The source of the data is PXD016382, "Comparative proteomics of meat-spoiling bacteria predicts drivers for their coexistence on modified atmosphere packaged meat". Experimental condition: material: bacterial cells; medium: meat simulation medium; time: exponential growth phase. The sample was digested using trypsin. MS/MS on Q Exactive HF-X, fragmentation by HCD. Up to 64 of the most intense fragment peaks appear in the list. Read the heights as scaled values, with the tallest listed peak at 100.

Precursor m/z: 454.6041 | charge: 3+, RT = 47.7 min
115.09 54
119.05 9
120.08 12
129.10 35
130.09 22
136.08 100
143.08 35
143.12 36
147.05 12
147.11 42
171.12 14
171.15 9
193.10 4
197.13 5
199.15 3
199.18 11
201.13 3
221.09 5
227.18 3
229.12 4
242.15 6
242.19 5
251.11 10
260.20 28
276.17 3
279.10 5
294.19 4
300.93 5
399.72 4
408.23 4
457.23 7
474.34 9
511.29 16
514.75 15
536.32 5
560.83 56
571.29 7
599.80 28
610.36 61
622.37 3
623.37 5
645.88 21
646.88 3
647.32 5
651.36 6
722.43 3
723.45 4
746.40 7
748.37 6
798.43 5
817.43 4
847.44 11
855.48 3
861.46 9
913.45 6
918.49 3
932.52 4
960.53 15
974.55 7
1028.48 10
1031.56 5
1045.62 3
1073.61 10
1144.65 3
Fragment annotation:
- 115.09: a2
- 120.08: imm(F)
- 129.10: y1-H2O
- 130.09: y1-NH3
- 143.08: b2
- 143.12: int. AV-CO
- 147.11: y1
- 171.12: int. AV
- 171.15: int. VV-CO
- 199.15: int. VV
- 199.18: int. IL-CO
- 201.13: int. VE-CO
- 227.18: int. IL
- 229.12: int. VE
- 242.15: b3
- 242.19: y2-H2O
- 260.20: y2
- 474.34: y4
- 511.29: y8++
- 560.83: y9++
- 610.36: y10++
- 645.88: y11++
Candidate: AAVVERFDTILK
Confidence: 99%
Mods: none; Formula: C62H104N16O18; Calculated monoisotopic mass: 1360.7715 Da; Bond coverage: 7 of 11; Measured neutral mass: 1360.790 Da
Probably mixed in: YGLDDFDKNFK, charge 3, m/z 454.56; its peaks: b2 221.09, y2 294.19, y3 408.23, y4 536.32, y5 651.36, y6 798.43, y7 913.45, y8 1028.48